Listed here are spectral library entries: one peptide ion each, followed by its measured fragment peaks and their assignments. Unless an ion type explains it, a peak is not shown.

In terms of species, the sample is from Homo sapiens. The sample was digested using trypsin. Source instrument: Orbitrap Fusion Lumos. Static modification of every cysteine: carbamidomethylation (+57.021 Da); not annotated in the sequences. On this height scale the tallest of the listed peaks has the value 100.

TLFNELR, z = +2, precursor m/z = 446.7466
120.080	15	imm(F)
158.092	2	y1-NH3
175.119	10	y1
187.144	96	a2
197.128	1	b2-H2O
215.139	16	b2
226.081	1	internal NE-H2O
244.092	4	internal NE
262.118	2	internal FN
271.176	2	y2-NH3
288.203	14	y2
331.169	1	y5-NH3++
391.161	4	internal FNE
417.245	4	y3
514.263	3	y4-NH3
531.288	21	y4
661.332	6	y5-NH3
678.356	100	y5
791.440	5	y6
Probability: 0.99

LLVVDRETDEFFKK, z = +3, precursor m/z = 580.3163
147.112	8	y1
199.180	67	a2
227.175	30	b2
275.207	11	y2
276.171	6	internal FK
422.276	4	y3
569.341	4	y4
600.306	4	y9++
657.819	6	y10++
707.353	36	y11++
756.886	100	y12++
Probability: 0.99

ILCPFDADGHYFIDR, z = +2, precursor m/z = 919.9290
175.118	27	y1
199.180	38	a2
227.175	24	b2
360.154	15	internal PFD
387.206	12	b3
550.299	16	y4
713.360	18	y5
726.830	40	y12++
798.338	16	y13-NH3++
806.844	22	y13++
907.440	59	y7
1022.460	17	y8
1093.501	41	y9
1208.534	29	y10
1355.587	18	y11
1452.649	100	y12
Probability: 0.99